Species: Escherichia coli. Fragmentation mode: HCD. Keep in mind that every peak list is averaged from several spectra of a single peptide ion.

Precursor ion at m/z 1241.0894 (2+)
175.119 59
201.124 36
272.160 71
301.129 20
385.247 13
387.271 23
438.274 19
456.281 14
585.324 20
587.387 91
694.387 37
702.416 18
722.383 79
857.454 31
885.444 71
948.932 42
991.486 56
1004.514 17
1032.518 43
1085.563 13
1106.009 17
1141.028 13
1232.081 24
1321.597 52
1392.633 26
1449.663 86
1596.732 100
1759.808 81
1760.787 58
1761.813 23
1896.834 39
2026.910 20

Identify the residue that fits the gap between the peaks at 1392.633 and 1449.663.
Observed difference: 57.030. Matching residue: glycine (G). Residue mass: 57.021.

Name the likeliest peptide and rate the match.
1. SLALAEHYFGASQDC[+57.0215]EDSILVR [0.99]

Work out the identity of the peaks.
- 175.12: y1+
- 201.12: b2+
- 272.16: b3+
- 301.13: int. HY
- 385.25: b4+
- 387.27: y3+
- 438.27: b5-H2O+
- 456.28: b5+
- 585.32: b6+
- 587.39: y5+
- 694.39: a7+
- 702.42: y6+
- 722.38: b7+
- 857.45: a8+
- 885.44: b8+
- 948.93: y16++
- 991.49: y8+
- 1004.51: a9+
- 1032.52: b9+
- 1141.03: y20++
- 1232.08: precursor-H2O++
- 1321.60: y11+
- 1392.63: y12+
- 1449.66: y13+
- 1596.73: y14+
- 1759.81: y15+
- 1760.79: y15+ isotope
- 1761.81: y15+ 2nd isotope
- 1896.83: y16+

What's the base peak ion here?
m/z 1596.732 is due to y14+, that is, the last 14 residues (FGASQDCEDSILVR), charge 1+.